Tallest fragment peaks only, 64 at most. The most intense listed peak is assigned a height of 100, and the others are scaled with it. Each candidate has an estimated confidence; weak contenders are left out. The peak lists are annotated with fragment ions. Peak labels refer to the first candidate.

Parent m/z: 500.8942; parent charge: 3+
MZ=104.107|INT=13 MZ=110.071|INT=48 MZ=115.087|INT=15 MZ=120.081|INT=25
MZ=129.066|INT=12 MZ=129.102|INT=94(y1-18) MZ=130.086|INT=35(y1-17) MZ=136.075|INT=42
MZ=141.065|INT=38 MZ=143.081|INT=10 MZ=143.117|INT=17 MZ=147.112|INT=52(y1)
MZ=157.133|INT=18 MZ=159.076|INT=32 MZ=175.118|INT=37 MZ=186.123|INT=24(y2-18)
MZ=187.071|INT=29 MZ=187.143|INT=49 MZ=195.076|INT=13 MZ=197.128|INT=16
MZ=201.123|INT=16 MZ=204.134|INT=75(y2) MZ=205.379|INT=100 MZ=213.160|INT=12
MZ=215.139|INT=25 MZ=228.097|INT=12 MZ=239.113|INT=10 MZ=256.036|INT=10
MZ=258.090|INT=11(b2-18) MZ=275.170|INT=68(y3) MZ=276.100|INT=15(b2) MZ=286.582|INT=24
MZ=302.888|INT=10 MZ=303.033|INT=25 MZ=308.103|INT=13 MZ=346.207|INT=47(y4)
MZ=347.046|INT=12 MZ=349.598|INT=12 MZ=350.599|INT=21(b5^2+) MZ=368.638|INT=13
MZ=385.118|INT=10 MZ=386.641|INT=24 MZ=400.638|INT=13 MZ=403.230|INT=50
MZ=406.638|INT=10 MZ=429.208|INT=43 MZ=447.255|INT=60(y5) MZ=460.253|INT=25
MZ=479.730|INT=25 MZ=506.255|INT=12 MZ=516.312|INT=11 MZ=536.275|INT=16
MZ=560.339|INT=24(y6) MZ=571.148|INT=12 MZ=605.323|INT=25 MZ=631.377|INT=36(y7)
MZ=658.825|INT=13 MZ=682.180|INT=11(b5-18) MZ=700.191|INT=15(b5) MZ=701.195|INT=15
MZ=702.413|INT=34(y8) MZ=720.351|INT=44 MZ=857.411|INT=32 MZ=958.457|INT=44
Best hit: QM[Oxidation]KNEVAALTAAGK plus an iron(III) ion in place of three protons (+52.911 Da), site not determined (0.90)
From protein: ATP synthase F(1) complex subunit gamma, mitochondrial (Atp5f1c, Q91VR2)
Position in protein: 113-126

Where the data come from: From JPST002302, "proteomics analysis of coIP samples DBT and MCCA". Origin (species): Mus musculus. Experimental condition: treatment: anti-MCCA antibody pull-down. The protein sample was treated with trypsin for digestion. The peptide ions were fragmented by HCD; the mass spectrometer was Q Exactive.